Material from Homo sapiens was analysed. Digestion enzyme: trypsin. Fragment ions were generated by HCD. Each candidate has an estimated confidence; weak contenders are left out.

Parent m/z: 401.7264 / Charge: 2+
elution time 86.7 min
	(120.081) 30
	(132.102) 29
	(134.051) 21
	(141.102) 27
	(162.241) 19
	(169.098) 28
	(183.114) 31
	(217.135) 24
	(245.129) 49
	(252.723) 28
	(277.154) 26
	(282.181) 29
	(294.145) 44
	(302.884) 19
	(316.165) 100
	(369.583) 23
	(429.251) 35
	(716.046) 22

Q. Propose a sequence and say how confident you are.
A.
  FPAIQNL (prob. 0.90)

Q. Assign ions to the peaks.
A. {"132.102": "y1", "245.129": "b2", "316.165": "b3", "429.251": "b4", "217.135": "a2", "141.102": "internal-PA-CO", "169.098": "internal-PA", "282.181": "internal-PAI", "120.081": "imm F"}

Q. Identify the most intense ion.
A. The peak at m/z 316.165 is the ion b3, which here means the first 3 residues (FPA), charge 1+.